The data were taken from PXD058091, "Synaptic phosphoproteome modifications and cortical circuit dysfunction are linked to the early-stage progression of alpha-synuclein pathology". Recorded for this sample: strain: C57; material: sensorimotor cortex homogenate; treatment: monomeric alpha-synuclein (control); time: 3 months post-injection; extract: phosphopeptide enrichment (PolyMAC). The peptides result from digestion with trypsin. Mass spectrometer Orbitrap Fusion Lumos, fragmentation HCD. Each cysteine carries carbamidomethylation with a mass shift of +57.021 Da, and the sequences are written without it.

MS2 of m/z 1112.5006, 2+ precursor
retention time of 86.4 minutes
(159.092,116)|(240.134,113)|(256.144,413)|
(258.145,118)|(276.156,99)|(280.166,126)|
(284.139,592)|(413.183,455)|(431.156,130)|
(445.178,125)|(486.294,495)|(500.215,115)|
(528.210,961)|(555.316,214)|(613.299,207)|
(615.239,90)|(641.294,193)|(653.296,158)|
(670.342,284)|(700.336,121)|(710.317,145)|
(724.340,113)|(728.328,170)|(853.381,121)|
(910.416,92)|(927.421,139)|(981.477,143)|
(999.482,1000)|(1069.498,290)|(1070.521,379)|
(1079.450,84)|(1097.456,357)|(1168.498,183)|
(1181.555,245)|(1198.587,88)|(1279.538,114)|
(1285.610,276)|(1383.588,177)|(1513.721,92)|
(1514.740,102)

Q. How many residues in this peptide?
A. It contains 19 residues.

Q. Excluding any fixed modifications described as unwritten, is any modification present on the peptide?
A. Yes, this peptide has phosphorylation on S15.

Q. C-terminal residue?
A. Lysine, K.

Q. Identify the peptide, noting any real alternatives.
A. LSPWEDLSQAPTMDS[Phospho]PLEK
ID confidence: 0.99

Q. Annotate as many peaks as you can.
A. y2+ = 276.156, y4+ = 486.294, y5+ = 653.296, y9+ = 1097.456, y10+ = 1168.498, y12+ = 1383.588, b5+ = 613.299, b6+ = 728.328, y2-H2O+ = 258.145, y5-H3PO4+ = 555.316, y6-H3PO4+ = 670.342, y9-H3PO4+ = 999.482, y9-H2O+ = 1079.450, y10-H3PO4+ = 1070.521, y11-H3PO4+ = 1198.587, y11-NH3+ = 1279.538, y12-H3PO4+ = 1285.610, y14-H3PO4+ = 1513.721, b3-H2O+ = 280.166, b6-H2O+ = 710.317, a6+ = 700.336, int. PW-CO = 256.144, int. PW = 284.139, int. PWE = 413.183, int. WED = 431.156, int. PTMD = 445.178, int. SPWE = 500.215, int. PWED = 528.210, int. PWEDL = 641.294, imm(W) = 159.092